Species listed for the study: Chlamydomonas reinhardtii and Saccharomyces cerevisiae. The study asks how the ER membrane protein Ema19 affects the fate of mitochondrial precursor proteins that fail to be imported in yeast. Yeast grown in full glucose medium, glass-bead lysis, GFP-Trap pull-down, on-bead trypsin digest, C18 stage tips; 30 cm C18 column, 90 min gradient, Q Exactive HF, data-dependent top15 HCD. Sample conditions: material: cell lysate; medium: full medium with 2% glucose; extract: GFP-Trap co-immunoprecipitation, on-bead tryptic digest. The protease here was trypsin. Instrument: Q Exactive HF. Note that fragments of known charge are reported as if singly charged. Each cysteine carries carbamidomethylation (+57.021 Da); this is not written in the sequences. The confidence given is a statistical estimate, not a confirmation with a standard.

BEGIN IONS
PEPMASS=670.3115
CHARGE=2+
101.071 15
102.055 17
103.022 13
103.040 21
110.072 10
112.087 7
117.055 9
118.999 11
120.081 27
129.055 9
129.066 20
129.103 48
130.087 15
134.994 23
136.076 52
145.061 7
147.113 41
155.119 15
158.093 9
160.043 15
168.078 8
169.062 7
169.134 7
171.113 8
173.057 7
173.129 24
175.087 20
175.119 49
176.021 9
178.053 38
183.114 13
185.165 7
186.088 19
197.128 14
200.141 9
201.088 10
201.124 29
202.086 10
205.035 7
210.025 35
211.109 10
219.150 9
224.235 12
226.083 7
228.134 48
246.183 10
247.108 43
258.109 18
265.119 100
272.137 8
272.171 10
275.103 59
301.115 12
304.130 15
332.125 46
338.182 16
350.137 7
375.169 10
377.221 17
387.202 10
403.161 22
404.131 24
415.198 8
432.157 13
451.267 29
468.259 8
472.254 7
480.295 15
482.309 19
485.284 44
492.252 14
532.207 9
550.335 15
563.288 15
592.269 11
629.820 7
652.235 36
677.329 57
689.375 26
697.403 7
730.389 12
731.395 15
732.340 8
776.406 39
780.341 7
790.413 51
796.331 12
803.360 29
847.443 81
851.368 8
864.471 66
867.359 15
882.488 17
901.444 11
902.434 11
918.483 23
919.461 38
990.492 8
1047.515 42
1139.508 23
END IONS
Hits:
1. EYGAEINADMVK (prob. 99%)
Modifications: none; Calculated mass: 1338.6126 Da; Error: -3.1 ppm; Bonds covered: 10 of 11; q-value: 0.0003; Protein: Protein KRI1 (KRI1, P42846); Residues: 334-345; Species: Saccharomyces cerevisiae; Precursor neutral mass: 1338.608 Da; Order taken from the database: E1-Y2
Peaks accounted for: 265.119 a2, 275.103 b2-H2O, 677.329 y6, 136.076 imm. Y, 790.413 y7, 129.103 y1-H2O, 332.125 b3-H2O, 1047.515 y10, 147.113 y1, 919.461 y8, 403.161 b4-H2O, 258.109 internal-GAE, 377.221 y3, 102.055 a1, 130.087 y1-NH3, 563.288 y5, 492.252 y4, 432.157 internal-NADM, 301.115 internal-NAD, 901.444 y8-H2O, 902.434 y8-NH3, 246.183 y2, 387.202 y7-NH3(2+), 532.207 b5-H2O, 990.492 y9, 350.137 b3